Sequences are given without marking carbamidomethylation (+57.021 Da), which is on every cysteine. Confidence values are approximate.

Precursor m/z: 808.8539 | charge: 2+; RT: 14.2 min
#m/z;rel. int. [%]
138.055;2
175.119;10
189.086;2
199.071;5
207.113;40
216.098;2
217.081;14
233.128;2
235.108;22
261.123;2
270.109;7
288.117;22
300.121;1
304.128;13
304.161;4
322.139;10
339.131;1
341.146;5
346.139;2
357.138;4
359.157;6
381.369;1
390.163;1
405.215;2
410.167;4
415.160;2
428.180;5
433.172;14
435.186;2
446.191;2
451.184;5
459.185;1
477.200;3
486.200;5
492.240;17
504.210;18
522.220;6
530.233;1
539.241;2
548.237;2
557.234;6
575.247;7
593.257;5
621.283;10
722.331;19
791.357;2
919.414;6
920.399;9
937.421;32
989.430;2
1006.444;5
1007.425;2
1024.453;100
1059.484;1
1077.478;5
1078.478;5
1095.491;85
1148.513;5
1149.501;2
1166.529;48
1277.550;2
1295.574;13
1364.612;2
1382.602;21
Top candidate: SFSEAASQSTESTER 0.99
Chemical formula: C64H101N19O30 | Precursor error: -1.8 ppm | Matched intensity: 91% | Bond coverage: 11 of 14 | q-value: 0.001 | Organism: Mus musculus | Precursor neutral mass: 1615.693 Da | Termini: one end was not made by the enzyme
Assignments: 175.119 y1+ | 189.086 internal ST | 199.071 internal SE-H2O | 207.113 a2+ | 216.098 internal SQ | 217.081 internal SE | 235.108 b2+ | 270.109 internal SEA-H2O | 288.117 internal SEA | 304.128 b3-H2O+ | 304.161 y2+ | 322.139 b3+ | 359.157 internal SEAA | 433.172 b4-H2O+ | 435.186 internal FSEA | 446.191 internal QSTE | 451.184 b4+ | 492.240 y4+ | 504.210 b5-H2O+ | 522.220 b5+ | 539.241 y10-H2O++ | 575.247 b6-H2O+ | 593.257 b6+ | 621.283 y5+ | 722.331 y6+ | 791.357 y7-H2O+ | 919.414 y8-H2O+ | 920.399 y8-NH3+ | 937.421 y8+ | 1006.444 y9-H2O+ | 1007.425 y9-NH3+ | 1024.453 y9+ | 1077.478 y10-H2O+ | 1078.478 y10-H2O+ iso1 | 1095.491 y10+ | 1148.513 y11-H2O+ | 1149.501 y11-NH3+ | 1166.529 y11+ | 1277.550 y12-H2O+ | 1295.574 y12+ | 1382.602 y13+

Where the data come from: Origin (species): Mus musculus. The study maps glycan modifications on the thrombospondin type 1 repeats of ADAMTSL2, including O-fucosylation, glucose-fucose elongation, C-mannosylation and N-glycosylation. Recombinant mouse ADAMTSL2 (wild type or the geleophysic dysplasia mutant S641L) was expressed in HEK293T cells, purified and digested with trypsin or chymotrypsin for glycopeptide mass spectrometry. Recorded for this sample: strain: HEK293T (expression host); material: purified recombinant ADAMTSL2-Myc-6xHis protein. Proteins were cut into peptides with trypsin. Instrument: Q Exactive; fragmentation: HCD.